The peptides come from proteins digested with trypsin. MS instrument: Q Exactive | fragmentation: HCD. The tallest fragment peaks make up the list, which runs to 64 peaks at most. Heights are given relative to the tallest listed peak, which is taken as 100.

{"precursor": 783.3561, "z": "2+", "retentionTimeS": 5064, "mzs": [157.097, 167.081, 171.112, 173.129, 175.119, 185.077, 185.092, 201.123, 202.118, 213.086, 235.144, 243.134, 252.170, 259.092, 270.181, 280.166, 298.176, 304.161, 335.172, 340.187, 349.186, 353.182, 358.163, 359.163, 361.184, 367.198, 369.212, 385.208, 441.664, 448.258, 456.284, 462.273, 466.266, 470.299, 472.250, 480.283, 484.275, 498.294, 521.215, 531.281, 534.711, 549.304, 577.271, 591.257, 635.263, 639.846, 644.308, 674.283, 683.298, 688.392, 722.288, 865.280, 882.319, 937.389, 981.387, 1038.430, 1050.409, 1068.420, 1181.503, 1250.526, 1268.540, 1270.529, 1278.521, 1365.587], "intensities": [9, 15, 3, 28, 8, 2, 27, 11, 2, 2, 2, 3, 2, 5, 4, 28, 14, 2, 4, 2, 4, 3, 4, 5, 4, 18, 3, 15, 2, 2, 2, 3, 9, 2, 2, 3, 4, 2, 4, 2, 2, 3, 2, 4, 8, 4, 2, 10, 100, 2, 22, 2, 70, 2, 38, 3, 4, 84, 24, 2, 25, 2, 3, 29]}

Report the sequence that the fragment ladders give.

For precursor m/z 783.3561 and charge 2+: neutral mass 1564.698 Da.

Take water plus a proton (19.018) as the start and read the y series from the C-terminus:
y1 175.119: +156.101 = R
y2 304.161: +129.042 = E
y3 361.184: +57.023 = G
y4 521.215: +160.031 = C(+57.02)
y5 635.263: +114.048 = N
y6 722.288: +87.025 = S
y7 882.319: +160.031 = C(+57.02)
y8 981.387: +99.068 = V
y9 1068.420: +87.033 = S
y10 1181.503: +113.083 = L/I
y11 1268.540: +87.037 = S
y12 1365.587: +97.047 = P
MH+ - last y ion: 200.12 = perhaps L/I + S, or T + V (order unknown)

We read the b series from the N-terminus, starting from a proton (1.007):
b2 201.123: +200.116 = perhaps L/I + S, or T + V (order unknown)
b3 298.176: +97.053 = P
b4 385.208: +87.032 = S
b5 498.294: +113.086 = L/I

Sequence with mass gaps: [200.116]PSLSVC[+57.0215]SNC[+57.0215]GER. L = Leu or Ile.

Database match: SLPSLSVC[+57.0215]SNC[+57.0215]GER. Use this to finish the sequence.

200.116 Da is SL, whose residues add up to 200.116.
Whole peptide: calculated 1564.697 Da, measured 1564.698.

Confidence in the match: confident, 99%
Matched peaks:
683.298 y(12)++
1068.420 y(9)
882.319 y(7)
981.387 y(8)
1365.587 y(12)
173.129 a(2)
280.166 b(3)-H2O
185.092 internal PS
1268.540 y(11)
1181.503 y(10)
722.288 y(6)
367.198 b(4)-H2O
167.081 internal PS-H2O
385.208 b(4)
298.176 b(3)
201.123 b(2)
157.097 internal PS-CO
175.119 y(1)
635.263 y(5)
270.181 a(3)
484.275 internal PSLSV
361.184 y(3)
521.215 y(4)
591.257 y(10)++
1050.409 y(9)-H2O
480.283 b(5)-H2O
1250.526 y(11)-H2O
304.161 y(2)
470.299 a(5)
534.711 y(9)++
441.664 y(7)++
498.294 b(5)
644.308 internal PSLSVC[+57.0215]